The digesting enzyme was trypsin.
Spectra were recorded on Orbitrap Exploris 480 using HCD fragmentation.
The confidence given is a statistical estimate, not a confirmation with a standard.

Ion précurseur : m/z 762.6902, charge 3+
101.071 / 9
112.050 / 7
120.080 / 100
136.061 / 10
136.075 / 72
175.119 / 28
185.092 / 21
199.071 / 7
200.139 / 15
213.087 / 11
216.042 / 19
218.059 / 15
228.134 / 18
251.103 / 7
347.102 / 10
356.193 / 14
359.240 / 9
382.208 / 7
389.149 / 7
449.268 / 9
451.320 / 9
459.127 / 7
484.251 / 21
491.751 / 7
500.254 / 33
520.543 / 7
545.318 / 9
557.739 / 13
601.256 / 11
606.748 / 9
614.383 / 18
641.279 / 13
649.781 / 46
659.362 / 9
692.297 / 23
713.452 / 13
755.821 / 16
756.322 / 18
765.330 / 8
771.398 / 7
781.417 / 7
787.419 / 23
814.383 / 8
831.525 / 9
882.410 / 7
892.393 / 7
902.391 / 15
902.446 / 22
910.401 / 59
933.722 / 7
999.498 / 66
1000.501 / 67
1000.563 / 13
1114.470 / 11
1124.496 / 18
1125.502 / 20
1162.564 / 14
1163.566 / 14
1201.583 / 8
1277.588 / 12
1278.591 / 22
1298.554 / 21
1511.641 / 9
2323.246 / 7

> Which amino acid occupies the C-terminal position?
The residue is arginine (R).

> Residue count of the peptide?
Residue count: 16.

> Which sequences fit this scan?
{"[+304.2071]-SGY[+79.9663]AFVDYPDQNWAIR": "99%"}

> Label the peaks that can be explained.
mz,ion
101.071,immonium Q
120.080,immonium F
136.075,immonium Y
175.119,y1
185.092,internal PD-CO
213.087,internal PD
216.042,immonium Y(ph)
359.240,y3
449.268,b2
500.254,y8++
545.318,y4
659.362,y5
692.297,b3
787.419,y6
882.410,a5
892.393,b5-H2O
902.446,y7
910.401,b5
999.498,y8
1000.501,y8 isotope
1124.496,b7
1125.502,b7 isotope
1162.564,y9
1163.566,y9 isotope
1277.588,y10

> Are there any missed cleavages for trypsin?
Missed sites: 0.